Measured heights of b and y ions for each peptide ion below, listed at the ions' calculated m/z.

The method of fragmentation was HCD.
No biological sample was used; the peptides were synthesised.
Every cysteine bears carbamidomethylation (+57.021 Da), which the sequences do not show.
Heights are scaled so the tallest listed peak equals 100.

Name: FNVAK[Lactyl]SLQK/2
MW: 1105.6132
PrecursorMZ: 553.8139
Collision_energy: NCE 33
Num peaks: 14
147.113 21 y1
262.119 100 b2
275.171 13 y2
360.190 1 b6^2
361.187 12 b3
373.724 1 y6^2
388.255 11 y3
423.258 2 y7^2
432.224 1 b4
475.287 32 y4
675.404 50 y5
746.441 96 y6
845.509 56 y7
959.552 21 y8

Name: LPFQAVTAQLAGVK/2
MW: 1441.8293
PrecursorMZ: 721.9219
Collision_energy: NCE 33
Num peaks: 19
147.113 36 y1
211.144 53 b2
246.181 8 y2
303.203 17 y3
358.213 18 b3
374.240 25 y4
486.271 13 b4
487.324 17 y5
557.308 7 b5
615.382 8 y6
665.380 18 y13^2
686.420 20 y7
787.467 68 y8
886.536 68 y9
956.520 20 b9
957.573 100 y10
1069.604 18 b10
1085.631 51 y11
1232.700 56 y12

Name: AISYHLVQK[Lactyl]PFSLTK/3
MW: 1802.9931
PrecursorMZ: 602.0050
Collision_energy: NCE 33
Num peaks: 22
147.113 17 y1
185.128 21 b2
248.160 15 y2
272.160 5 b3
298.176 29 y5^2
346.703 13 y6^2
361.245 6 y3
446.761 2 y7^2
448.277 15 y4
572.283 11 b5
595.345 12 y5
685.367 16 b6
692.398 100 y6
784.435 18 b7
810.443 21 y13^2
866.985 2 y14^2
892.514 21 y7
912.494 19 b8
1020.572 12 y8
1112.610 4 b9
1119.641 23 y9
1232.725 18 y10

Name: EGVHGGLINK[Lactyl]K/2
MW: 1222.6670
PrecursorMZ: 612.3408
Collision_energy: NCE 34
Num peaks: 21
147.113 22 y1
187.071 13 b2
286.140 2 b3
347.229 38 y2
423.199 24 b4
461.272 33 y3
469.775 100 y8^2
480.220 9 b5
519.309 5 y9^2
537.242 6 b6
539.288 4 b10^2
547.819 12 y10^2
574.356 13 y4
650.326 15 b7
687.440 5 y5
744.461 21 y6
763.410 16 b8
801.483 85 y7
877.453 16 b9
938.542 23 y8
1077.569 10 b10

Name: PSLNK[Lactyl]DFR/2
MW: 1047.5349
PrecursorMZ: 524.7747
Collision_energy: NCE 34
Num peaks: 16
175.119 17 y1
185.092 25 b2
298.176 3 b3
319.169 1 y4^2
322.187 70 y2
376.190 1 y5^2
412.219 5 b4
432.732 4 y6^2
437.214 8 y3
612.335 2 b5
637.330 11 y4
727.362 6 b6
751.373 40 y5
864.457 47 y6
874.430 1 b7
951.489 100 y7

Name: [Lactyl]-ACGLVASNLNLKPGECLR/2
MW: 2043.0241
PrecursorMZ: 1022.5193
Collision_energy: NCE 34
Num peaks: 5
144.066 27 b1
175.119 100 y1
288.203 13 y2
361.118 64 b3
1740.943 17 y16

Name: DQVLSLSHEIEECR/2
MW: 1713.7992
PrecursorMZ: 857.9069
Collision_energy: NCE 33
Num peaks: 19
175.119 100 y1
244.093 83 b2
335.150 11 y2
343.161 35 b3
486.714 7 y7^2
593.235 8 y4
630.288 5 y10^2
686.830 8 y11^2
706.319 17 y5
736.364 7 y12^2
800.393 6 y13^2
835.361 15 y6
880.452 16 b8
972.420 17 y7
1059.452 40 y8
1172.536 14 y9
1259.568 37 y10
1372.653 33 y11
1471.721 8 y12

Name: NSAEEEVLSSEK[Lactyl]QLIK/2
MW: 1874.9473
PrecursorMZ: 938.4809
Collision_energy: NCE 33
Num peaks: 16
147.113 49 y1
202.082 63 b2
260.197 56 y2
273.119 37 b3
373.281 14 y3
402.162 25 b4
501.340 21 y4
531.205 16 b5
660.247 25 b6
701.456 25 y5
759.316 14 b7
1004.562 100 y8
1117.646 84 y9
1216.715 33 y10
1474.800 14 y12
1603.843 13 y13